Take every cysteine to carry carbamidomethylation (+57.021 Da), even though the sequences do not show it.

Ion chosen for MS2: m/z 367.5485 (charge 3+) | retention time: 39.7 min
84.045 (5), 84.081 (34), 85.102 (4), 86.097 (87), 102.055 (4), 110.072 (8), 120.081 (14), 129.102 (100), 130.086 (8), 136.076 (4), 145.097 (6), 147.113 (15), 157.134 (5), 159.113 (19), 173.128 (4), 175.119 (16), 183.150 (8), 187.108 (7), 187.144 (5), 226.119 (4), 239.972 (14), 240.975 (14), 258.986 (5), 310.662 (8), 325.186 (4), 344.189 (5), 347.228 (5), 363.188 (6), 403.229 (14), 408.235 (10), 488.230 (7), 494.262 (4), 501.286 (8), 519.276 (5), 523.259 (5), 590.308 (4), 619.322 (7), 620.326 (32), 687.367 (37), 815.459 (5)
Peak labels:
147.113  y_1
363.188  y_3
519.276  y_5
590.308  y_6
687.367  y_7
344.189  y_7^2+
815.459  y_8
408.235  y_8^2+
501.286  y_10^2+
187.108  b_2
129.102  y_1-H2O
130.086  y_1-NH3
159.113  a_2
226.119  PAG internal
325.186  PAGV internal
84.045  imm(E-H2O)
84.081  imm(K-NH3)
102.055  imm(E)
Match: VSVKPAGVSEK
Probability: 99%
Elemental formula: C48H85N13O16
Mass error: -0.0 ppm
Bond coverage: 8 of 10
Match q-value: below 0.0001

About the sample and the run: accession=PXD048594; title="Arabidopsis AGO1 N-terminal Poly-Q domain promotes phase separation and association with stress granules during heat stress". This one is from Arabidopsis thaliana. The proteins were cleaved with trypsin. Run on Q Exactive Plus.